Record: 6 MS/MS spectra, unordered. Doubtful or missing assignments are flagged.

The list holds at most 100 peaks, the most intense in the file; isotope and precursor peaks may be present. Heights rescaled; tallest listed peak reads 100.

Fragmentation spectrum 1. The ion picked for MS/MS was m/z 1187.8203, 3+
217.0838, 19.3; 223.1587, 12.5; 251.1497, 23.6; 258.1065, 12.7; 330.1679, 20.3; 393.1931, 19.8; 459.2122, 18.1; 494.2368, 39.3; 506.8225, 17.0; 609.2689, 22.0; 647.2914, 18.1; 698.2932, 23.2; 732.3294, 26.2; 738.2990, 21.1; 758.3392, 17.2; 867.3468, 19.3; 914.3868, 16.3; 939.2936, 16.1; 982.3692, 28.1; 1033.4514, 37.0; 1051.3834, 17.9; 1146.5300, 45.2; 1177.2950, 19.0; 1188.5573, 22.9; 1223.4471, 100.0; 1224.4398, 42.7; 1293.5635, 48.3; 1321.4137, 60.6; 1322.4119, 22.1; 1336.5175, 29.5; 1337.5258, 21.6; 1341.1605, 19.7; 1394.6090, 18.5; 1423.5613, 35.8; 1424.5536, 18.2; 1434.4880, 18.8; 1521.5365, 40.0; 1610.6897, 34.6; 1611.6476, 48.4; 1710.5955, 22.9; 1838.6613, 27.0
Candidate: HLAGYESSSTLM[+15.9949]TSELESTSLGDS[+79.9663]DEEDTMSR, probability 0.99
Mods: oxidation on M12 and phosphorylation on S24
Elemental formula: C139H222N37O66PS2
Source protein: Segment polarity protein dishevelled homolog DVL-2 (DVL2, O14641)
Residues the ladder does not order: H1-L2, A3-S7, S8-T10, S14-E15, E17-T19, G22-S24, M30-R32
Annotated peaks:
a2 223.1587
b2 251.1497
y3 393.1931
y4 494.2368
y5 609.2689
b12^2 647.2914
b14-H2O^2 732.3294
y6 738.2990
b7 758.3392
y7 867.3468
b9-H2O 914.3868
y8 982.3692
b10 1033.4514
y9-H3PO4 1051.3834
b11 1146.5300
y11-H3PO4 1223.4471
y11-H3PO4 13C 1224.4398
b12 1293.5635
y11 1321.4137
y11 13C 1322.4119
y12-H3PO4 1336.5175
y12-H3PO4 13C 1337.5258
b13 1394.6090
y13-H3PO4 1423.5613
y13-H3PO4 13C 1424.5536
y12 1434.4880
y13 1521.5365
b15 1610.6897
y15-H3PO4 1611.6476
y16 1838.6613

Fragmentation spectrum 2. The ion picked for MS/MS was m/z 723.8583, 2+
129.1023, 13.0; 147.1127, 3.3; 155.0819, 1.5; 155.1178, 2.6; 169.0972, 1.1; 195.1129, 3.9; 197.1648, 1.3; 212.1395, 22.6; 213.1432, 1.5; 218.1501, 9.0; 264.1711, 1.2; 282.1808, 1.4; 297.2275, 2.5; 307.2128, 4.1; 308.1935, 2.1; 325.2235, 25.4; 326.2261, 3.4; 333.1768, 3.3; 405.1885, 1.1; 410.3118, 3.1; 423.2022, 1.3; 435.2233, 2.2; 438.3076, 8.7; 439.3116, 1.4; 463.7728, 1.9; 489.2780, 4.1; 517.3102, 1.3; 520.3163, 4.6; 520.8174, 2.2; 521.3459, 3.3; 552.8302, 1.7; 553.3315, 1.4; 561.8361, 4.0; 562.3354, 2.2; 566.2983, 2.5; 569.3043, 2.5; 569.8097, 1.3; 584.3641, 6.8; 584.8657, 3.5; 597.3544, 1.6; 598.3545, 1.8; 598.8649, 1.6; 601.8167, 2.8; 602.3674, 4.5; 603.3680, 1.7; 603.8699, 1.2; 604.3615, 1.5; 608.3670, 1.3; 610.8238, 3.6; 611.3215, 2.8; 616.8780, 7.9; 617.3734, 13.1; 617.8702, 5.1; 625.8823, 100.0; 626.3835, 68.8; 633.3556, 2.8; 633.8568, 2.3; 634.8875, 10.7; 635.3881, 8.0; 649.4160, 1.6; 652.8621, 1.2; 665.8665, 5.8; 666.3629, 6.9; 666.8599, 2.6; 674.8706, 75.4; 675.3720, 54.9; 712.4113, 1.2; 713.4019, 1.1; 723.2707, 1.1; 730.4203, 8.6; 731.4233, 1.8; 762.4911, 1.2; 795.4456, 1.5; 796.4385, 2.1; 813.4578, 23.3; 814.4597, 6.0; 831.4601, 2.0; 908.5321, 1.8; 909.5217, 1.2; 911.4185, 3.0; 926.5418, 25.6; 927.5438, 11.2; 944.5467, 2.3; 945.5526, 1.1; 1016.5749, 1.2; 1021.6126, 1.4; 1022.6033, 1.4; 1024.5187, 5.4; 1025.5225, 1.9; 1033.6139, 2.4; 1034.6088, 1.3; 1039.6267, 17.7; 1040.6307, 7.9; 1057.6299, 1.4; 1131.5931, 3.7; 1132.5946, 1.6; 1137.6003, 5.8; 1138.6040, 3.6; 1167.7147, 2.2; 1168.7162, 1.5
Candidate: T[+79.9663]KLIT[+79.9663]QLRDAK, probability 0.99
Mods: phosphorylation on T1 and phosphorylation on T5
Elemental formula: C56H105N17O23P2
Source protein: Golgin subfamily A member 4 (GOLGA4, Q13439)
Residues the ladder does not order: I4-T5
Annotated peaks:
y1-H2O 129.1023
y1 147.1127
b2-H3PO4 212.1395
b2-H3PO4 13C 213.1432
y2 218.1501
b3-H3PO4 325.2235
b3-H3PO4 13C 326.2261
y3 333.1768
b3-H2O 405.1885
b3 423.2022
b4-H3PO4 438.3076
b4-H3PO4 13C 439.3116
y8-H3PO4^2 463.7728
y4 489.2780
y9-H3PO4^2 520.3163
y9-H3PO4^2 13C 520.8174
b9-H3PO4^2 566.2983
y9^2 569.3043
y9^2 13C 569.8097
y10-H3PO4^2 584.3641
y10-H3PO4^2 13C 584.8657
b10-H3PO4^2 601.8167
y5 602.3674
y5 13C 603.3680
y10^2 633.3556
y10^2 13C 633.8568
precursor-H3PO4^2 674.8706
precursor-H3PO4^2 13C 675.3720
y6-H2O 712.4113
y6 730.4203
y6 13C 731.4233
y7-H3PO4 813.4578
y7-H3PO4 13C 814.4597
y8-H3PO4 926.5418
y8-H3PO4 13C 927.5438
y8 1024.5187
y8 13C 1025.5225
y9-H3PO4 1039.6267
y9-H3PO4 13C 1040.6307
b9-H3PO4 1131.5931
b9-H3PO4 13C 1132.5946
y9 1137.6003
y9 13C 1138.6040
y10-H3PO4 1167.7147
y10-H3PO4 13C 1168.7162

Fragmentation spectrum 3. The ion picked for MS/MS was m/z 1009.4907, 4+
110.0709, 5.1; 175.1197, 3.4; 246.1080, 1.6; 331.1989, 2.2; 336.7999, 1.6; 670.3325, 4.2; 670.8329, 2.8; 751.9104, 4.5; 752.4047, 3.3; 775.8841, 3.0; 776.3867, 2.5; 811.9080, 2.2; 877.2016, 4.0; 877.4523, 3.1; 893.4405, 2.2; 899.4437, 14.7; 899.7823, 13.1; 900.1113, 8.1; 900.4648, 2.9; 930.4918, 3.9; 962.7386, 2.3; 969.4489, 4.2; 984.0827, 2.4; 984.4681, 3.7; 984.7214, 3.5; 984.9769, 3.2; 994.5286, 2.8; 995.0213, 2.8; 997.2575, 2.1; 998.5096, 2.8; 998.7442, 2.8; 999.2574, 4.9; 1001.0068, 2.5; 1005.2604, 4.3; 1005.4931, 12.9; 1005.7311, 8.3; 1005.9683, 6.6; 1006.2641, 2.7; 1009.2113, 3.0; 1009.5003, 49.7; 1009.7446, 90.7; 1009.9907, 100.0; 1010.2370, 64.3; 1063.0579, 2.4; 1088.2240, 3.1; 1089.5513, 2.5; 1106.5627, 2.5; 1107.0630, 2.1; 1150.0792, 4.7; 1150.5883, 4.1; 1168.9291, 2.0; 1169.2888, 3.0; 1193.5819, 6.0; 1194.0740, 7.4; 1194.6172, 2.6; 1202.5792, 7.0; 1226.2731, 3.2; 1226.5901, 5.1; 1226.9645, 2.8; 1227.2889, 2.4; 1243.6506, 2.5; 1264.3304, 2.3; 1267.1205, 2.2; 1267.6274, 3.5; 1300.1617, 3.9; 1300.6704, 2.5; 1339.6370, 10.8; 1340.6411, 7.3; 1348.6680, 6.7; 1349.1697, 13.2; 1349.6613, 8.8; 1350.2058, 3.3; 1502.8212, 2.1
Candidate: TSGIGDSRPPSFHPNVSSSHENLEPETETESVVSLRR, probability 0.90
Mods: none
Elemental formula: C169H268N52O63
Source protein: Segment polarity protein dishevelled homolog DVL-2 (DVL2, O14641)
Residues the ladder does not order: T1-G3, G5-D6, S7-F12, S19-E24, P25-R36
Annotated peaks:
H immonium 110.0709
y1 175.1197
b3 246.1080
b13^2 670.3325
b13^2 13C 670.8329
y13^2 751.9104
b15^2 775.8841
b15^2 13C 776.3867
y24^3 899.4437
y24^3 13C 899.7823
y24^3 13C2 900.1113
precursor-NH3^4 1005.2604
precursor^4 1009.5003
precursor^4 13C 1009.7446
precursor^4 13C2 1009.9907
precursor^4 13C3 1010.2370
y19^2 1106.5627
y19^2 13C 1107.0630
y20^2 1150.0792
y20^2 13C 1150.5883
y31^3 1168.9291
y21^2 1193.5819
y21^2 13C 1194.0740
b12 1202.5792
y33^3 1226.2731
b24^2 1267.1205
b24^2 13C 1267.6274
y23^2 1300.1617
y23^2 13C 1300.6704
b13 1339.6370
b13 13C 1340.6411
y24^2 1348.6680
y24^2 13C 1349.1697
y24^2 13C2 1349.6613

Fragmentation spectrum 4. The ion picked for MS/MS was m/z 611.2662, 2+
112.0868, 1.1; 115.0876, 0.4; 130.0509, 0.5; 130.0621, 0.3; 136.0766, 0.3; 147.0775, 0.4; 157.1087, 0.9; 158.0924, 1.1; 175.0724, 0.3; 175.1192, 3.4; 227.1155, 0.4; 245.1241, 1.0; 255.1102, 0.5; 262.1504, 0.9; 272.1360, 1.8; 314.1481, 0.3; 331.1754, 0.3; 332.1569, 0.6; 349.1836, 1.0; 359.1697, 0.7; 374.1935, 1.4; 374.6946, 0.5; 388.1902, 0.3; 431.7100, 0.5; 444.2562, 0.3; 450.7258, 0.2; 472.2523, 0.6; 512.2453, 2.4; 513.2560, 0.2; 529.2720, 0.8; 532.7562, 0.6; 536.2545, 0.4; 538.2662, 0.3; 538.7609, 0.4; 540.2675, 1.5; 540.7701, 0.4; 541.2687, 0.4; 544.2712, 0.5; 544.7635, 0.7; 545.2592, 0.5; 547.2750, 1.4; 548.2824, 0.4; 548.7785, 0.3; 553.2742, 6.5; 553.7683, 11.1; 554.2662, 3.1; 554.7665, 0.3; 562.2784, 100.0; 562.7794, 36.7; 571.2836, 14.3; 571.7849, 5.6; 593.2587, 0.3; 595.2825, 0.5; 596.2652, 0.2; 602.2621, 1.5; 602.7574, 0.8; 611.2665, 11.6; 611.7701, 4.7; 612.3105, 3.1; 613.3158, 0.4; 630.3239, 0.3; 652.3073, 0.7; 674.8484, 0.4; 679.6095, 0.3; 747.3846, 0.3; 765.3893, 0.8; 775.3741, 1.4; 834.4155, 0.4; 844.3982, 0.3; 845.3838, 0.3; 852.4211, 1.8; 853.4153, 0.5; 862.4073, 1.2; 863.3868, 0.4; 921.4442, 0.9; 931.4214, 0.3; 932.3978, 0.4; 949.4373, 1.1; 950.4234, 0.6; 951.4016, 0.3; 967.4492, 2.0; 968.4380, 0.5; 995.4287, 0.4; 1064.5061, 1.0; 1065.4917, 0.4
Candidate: RDS[+79.9663]LGTYSSR, probability 0.60; alternatively RDSLGT[+79.9663]YSSR, probability 0.35
The fragments leave the site open.
Source protein: 182 kDa tankyrase-1-binding protein (TNKS1BP1, Q9C0C2)
Annotated peaks, assuming the first:
R-NH3 immonium 112.0868
Y immonium 136.0766
internal-SS-CO 147.0775
y1-H2O 157.1087
y1-NH3 158.0924
internal-SS 175.0724
y1 175.1192
y2-NH3 245.1241
b2-NH3 255.1102
y2 262.1504
b2 272.1360
y3-H2O 331.1754
y3-NH3 332.1569
y3 349.1836
b7-H3PO4^2 388.1902
b8-H3PO4^2 431.7100
y4 512.2453
precursor-H3PO4^2 562.2784
precursor-H3PO4^2 13C 562.7794
y5-H2O 595.2825
y5-NH3 596.2652
precursor-H2O^2 602.2621
precursor^2 611.2665
precursor^2 13C 611.7701
y6-H2O 652.3073
y7-H2O 765.3893
b7-H3PO4 775.3741
y8-H3PO4 852.4211
b8-H3PO4 862.4073
y8-H2O 932.3978
b9-H3PO4 949.4373
y9-H3PO4 967.4492

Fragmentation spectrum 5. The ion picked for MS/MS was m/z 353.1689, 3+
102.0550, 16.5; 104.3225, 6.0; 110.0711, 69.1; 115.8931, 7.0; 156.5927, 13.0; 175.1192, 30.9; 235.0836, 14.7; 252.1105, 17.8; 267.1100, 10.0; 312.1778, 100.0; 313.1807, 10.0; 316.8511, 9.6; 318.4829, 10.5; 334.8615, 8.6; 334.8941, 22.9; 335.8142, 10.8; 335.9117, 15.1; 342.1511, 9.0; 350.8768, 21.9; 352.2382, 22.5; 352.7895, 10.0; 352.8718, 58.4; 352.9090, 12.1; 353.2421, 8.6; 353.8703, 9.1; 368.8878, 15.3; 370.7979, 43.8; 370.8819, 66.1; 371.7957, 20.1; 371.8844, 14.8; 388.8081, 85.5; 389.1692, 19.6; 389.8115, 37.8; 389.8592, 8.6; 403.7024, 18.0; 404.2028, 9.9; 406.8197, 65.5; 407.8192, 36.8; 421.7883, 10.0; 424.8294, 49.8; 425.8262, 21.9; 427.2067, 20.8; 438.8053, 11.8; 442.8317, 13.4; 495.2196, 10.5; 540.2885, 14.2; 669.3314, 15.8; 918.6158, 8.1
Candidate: NHHELDHR, probability 0.99
Mods: none
Elemental formula: C43H64N18O14
Source protein: Transducin-like enhancer protein 3 (TLE3, Q04726)
Residues the ladder does not order: N1-H2
Annotated peaks:
E immonium 102.0550
H immonium 110.0711
y2^2 156.5927
y1 175.1192
b2-NH3 235.0836
b2 252.1105
y2 312.1778
y2 13C 313.1807
b3 389.1692
y6^2 403.7024
y6^2 13C 404.2028
y3 427.2067
internal-HELD 495.2196
y4 540.2885
y5 669.3314

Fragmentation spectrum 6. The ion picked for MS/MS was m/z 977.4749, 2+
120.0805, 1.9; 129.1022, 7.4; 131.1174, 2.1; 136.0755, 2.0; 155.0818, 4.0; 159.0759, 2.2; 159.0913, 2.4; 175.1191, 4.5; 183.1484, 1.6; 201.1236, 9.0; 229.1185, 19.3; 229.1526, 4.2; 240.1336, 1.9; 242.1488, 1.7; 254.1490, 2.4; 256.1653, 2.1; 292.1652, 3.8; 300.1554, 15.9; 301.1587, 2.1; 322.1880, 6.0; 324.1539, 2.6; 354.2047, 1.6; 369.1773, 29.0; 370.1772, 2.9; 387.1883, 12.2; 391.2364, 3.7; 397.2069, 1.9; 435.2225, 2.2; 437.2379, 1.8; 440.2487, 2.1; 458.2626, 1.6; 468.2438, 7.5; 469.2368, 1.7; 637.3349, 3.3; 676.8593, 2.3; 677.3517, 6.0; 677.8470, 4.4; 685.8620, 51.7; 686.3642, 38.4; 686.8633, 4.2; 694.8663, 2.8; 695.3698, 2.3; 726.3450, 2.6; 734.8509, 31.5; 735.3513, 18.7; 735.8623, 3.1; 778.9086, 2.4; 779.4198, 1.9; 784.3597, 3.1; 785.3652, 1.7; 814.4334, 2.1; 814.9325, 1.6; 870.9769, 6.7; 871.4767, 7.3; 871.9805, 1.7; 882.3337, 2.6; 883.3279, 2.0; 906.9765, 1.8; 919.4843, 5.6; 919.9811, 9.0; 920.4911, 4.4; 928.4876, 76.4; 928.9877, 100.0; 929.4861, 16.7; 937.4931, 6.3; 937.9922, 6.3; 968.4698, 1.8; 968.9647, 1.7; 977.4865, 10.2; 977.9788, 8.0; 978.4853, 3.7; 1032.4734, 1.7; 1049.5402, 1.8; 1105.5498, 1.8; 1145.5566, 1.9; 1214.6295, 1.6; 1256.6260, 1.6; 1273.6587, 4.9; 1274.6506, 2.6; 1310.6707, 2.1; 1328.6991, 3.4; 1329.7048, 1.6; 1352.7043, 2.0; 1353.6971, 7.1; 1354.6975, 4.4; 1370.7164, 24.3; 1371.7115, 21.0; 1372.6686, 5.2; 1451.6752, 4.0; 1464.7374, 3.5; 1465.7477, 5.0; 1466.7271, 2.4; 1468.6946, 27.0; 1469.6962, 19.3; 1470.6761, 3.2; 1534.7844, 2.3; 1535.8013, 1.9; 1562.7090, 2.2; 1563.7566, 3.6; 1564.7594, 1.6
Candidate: DLASVPPELTASRQS[+79.9663]FR, probability 0.80; alternatively DLASVPPELTAS[+79.9663]RQSFR, probability 0.10; alternatively DLASVPPELT[+79.9663]ASRQSFR, probability 0.05
The fragments leave the site open.
Source protein: Segment polarity protein dishevelled homolog DVL-3 (DVL3, Q92997)
Annotated peaks, assuming the first:
F immonium 120.0805
internal-AS 159.0759
y1 175.1191
a2 201.1236
b2 229.1185
b3 300.1554
b3 13C 301.1587
y2 322.1880
internal-PPE 324.1539
b4-H2O 369.1773
b4-H2O 13C 370.1772
b4 387.1883
internal-PPEL 437.2379
b5-H2O 468.2438
y11-H3PO4^2 637.3349
y12-H3PO4^2 685.8620
y12-H3PO4^2 13C 686.3642
y12-H3PO4^2 13C2 686.8633
y12-NH3^2 726.3450
y12^2 734.8509
y12^2 13C 735.3513
y14-H3PO4^2 778.9086
y15-H3PO4^2 814.4334
y15-H3PO4^2 13C 814.9325
y16-H3PO4^2 870.9769
y16-H3PO4^2 13C 871.4767
y16-H3PO4^2 13C2 871.9805
precursor-H3PO4^2 928.4876
precursor-H3PO4^2 13C 928.9877
precursor-H3PO4^2 13C2 929.4861
precursor-H2O^2 968.4698
precursor-H2O^2 13C 968.9647
y9 1145.5566
y11-H3PO4 1273.6587
y12-H3PO4 1370.7164
y12-H3PO4 13C 1371.7115
y12-NH3 1451.6752
y12 1468.6946
y12 13C 1469.6962
b15-H3PO4 1534.7844

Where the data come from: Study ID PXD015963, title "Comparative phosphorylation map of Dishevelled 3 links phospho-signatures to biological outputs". Sampled organism(s): Homo sapiens. The study maps phosphorylation of human DVL3 induced by eight kinases (CK1ε, NEK2, PLK1, CK2α, RIPK4, PKCδ, TTBK2, Aurora A) to link phospho-signatures to function. FLAG-DVL3 was overexpressed in HEK293T cells alone (two controls per experiment) or with one kinase in three independent experiments. Immunoprecipitated DVL3 was analysed both unenriched (site occupancy) and after TiO2 phosphopeptide enrichment. The enzyme used for digestion was trypsin. Spectra were acquired by HCD fragmentation; the instrument was LTQ Orbitrap Elite.